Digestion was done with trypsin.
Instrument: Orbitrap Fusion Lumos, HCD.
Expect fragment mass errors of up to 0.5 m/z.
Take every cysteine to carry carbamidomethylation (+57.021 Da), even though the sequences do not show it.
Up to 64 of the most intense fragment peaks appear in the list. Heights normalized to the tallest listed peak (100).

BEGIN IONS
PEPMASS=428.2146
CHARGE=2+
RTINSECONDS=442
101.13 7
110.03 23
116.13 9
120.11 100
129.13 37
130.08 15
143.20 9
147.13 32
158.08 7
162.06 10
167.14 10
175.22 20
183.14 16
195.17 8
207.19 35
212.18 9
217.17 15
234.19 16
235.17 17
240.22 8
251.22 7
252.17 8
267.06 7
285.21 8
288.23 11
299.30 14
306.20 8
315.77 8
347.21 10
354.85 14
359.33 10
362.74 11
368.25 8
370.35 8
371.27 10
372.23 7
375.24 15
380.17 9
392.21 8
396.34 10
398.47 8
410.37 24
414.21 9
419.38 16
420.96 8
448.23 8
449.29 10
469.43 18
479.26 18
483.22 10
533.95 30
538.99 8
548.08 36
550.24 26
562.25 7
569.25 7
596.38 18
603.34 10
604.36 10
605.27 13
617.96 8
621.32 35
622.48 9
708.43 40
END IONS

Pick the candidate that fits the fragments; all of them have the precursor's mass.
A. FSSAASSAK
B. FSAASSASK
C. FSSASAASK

FSAASSASK, labeled B.

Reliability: 99%
Fragment annotation: y1 147.13, y2 234.19, y4 392.21, y5 479.26, y5^2 240.22, y6 550.24, y7 621.32, y8 708.43, y8^2 354.85, b2 235.17, b3 306.20, y1-18 129.13, y4-17 375.24, y7-18 603.34, a2 207.19, y2-17 or b2-18 217.17, b3-18 or y3-17 288.23, y7-17 or b7-18 604.36, precursor-18^2 419.38, y7 iso1 622.48